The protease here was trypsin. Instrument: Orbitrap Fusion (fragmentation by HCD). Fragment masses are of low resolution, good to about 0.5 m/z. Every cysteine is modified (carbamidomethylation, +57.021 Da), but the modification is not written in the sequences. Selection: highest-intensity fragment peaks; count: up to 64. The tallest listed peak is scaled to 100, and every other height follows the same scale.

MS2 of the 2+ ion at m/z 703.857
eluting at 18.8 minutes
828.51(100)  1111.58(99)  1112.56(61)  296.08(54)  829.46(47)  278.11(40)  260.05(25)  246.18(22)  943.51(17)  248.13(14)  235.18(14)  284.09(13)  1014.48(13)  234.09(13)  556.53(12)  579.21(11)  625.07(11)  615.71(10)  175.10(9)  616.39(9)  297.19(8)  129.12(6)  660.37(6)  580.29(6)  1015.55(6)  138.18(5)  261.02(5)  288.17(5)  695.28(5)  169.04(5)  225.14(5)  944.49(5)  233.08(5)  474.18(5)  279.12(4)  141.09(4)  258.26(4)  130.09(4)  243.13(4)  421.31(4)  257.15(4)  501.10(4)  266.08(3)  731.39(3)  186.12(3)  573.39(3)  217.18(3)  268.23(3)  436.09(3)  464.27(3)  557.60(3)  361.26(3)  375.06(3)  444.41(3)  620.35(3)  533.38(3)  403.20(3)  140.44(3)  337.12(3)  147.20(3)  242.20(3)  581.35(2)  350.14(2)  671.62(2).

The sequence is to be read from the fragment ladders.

With a charge of 2+, the precursor at m/z 703.857 amounts to 1405.699 Da as a neutral molecule.

Start at 19.018 (water plus a proton) and follow the y series from the C-terminus:
y1 175.10: +156.08 = R
y2 246.18: +71.08 = A
y4 474.18: +228.00 = possibly D + L/I, or E + V, or M + P, or N + N
y5 573.39: +99.21 = V
y6 660.37: +86.98 = S
y7 731.39: +71.02 = A
y8 828.51: +97.12 = P
y9 943.51: +115.00 = D
y10 1014.48: +70.97 = A
y11 1111.58: +97.10 = P
Last y -> MH+ (whole peptide): 295.13 = residues left unassigned

From a start of one proton (1.007), the b ions read from the N-terminal end:
b? 296.08: +295.07 = residues left unassigned
b? 464.27: +168.19 = possibly A + P
b? 579.21: +114.94 = D

Partial sequence: [gap 295.07]PADPASV[gap 228.00]AR.

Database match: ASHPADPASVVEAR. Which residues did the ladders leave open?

295.07: ASH, 295.128 by calculation
228.00: VE, 228.111 by calculation
Calculated mass 1405.695 Da; observed 1405.699 Da.

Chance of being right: 99%
Assigned peaks:
175.10: y1
246.18: y2
474.18: y4
573.39: y5
660.37: y6
731.39: y7
828.51: y8
943.51: y9
1014.48: y10
1111.58: y11
556.53: y11 2+
625.07: y12 2+
296.08: b3
464.27: b5
579.21: b6
141.09: b2-H2O
278.11: b3-H2O
268.23: a3
829.46: y8 isotope
944.49: y9 isotope
1015.55: y10 isotope
1112.56: y11 isotope